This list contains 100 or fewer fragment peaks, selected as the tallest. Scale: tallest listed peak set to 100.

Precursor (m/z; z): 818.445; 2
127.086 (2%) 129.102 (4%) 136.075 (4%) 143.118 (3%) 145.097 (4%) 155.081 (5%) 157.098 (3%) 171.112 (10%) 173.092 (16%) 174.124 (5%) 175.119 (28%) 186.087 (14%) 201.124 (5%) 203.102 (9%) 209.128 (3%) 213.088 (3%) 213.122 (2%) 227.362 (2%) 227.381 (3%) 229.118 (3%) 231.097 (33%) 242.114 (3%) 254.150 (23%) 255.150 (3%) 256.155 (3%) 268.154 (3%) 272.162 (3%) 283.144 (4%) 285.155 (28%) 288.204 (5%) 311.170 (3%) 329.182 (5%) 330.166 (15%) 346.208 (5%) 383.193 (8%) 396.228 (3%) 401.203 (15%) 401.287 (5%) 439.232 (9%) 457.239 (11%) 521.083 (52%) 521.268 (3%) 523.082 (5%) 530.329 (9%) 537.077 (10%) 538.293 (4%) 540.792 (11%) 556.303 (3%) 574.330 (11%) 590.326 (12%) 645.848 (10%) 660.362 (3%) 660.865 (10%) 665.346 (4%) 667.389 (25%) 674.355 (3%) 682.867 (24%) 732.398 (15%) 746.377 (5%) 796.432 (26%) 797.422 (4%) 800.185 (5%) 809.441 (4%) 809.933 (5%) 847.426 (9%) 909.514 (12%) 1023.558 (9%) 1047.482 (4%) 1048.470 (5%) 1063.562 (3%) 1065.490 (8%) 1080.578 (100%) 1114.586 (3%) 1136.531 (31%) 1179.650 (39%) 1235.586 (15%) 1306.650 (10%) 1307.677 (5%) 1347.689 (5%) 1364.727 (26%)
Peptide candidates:
1. ATVGQVGNIEHEIIR: 0.99
Mods: none
Calculated mass: 1634.8740 Da
Explained intensity: 60%
Backbone bonds with an ion: 13 of 14
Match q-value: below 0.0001
From protein: Large ribosomal subunit protein uL2 (rplB, Q1D772)
Position in protein: 191-205
Taxon: Myxococcus xanthus
Neutral mass: 1634.875 Da
Peak identities: 175.119 [y1], 288.204 [y2], 401.287 [y3], 530.329 [y4], 667.389 [y5], 796.432 [y6], 909.514 [y7], 1023.558 [y8], 1080.578 [y9], 540.792 [y9++], 1179.650 [y10], 590.326 [y10++], 1364.727 [y12], 682.867 [y12++], 732.398 [y13++], 173.092 [b2], 272.162 [b3], 329.182 [b4], 457.239 [b5], 556.303 [b6], 1063.562 [y9-NH3], 645.848 [y11-NH3++], 1347.689 [y12-NH3], 674.355 [y12-NH3++], 155.081 [b2-H2O], 254.150 [b3-H2O], 311.170 [b4-H2O], 439.232 [b5-H2O], 538.293 [b6-H2O], 145.097 [a2], 809.441 [parent-H2O++], 809.933 [parent-NH3++], 129.102 [int(VG-CO)], 157.098 [int(VG)], 186.087 [int(GQ)], 201.124 [int(TV)], 285.155 [int(VGQ)]

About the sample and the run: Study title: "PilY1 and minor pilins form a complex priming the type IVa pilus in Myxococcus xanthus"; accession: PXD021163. The analysed material came from Myxococcus xanthus DK 1622. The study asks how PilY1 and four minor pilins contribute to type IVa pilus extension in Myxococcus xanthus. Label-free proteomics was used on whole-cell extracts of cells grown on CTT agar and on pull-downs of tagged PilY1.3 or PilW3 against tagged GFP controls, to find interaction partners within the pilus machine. Recorded for this sample: strain: DK1622 derivative. Digestion protease: trypsin. Source instrument: Q Exactive.